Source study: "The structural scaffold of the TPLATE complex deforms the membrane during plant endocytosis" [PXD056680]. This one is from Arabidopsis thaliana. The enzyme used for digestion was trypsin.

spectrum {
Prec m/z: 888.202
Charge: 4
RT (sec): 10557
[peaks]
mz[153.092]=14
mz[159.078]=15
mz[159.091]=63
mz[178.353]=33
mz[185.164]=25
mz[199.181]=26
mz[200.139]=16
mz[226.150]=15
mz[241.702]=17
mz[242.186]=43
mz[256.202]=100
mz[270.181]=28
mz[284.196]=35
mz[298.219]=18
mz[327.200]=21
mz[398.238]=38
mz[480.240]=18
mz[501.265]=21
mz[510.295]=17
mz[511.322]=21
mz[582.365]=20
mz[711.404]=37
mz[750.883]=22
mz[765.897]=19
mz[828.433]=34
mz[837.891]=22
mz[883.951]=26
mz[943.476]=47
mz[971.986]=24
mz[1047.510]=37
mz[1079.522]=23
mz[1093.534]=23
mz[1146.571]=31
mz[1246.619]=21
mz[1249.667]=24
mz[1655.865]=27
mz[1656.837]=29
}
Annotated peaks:
159.078: int GT
159.091: imm(W)
242.186: a2
270.181: b2
327.200: b3
398.238: b4
511.322: b5
582.365: b6
828.433: y14++
883.951: precursor-NH3++++
943.476: y16++
1047.510: y8
1093.534: y18++
1146.571: y9
1655.865: y14
First choice: [Carbamidomethyl]-VIGALAYGTGYGALNWTEPALEVVEVC[Carbamidomethyl]RPC[Carbamidomethyl]VK
Confidence: tentative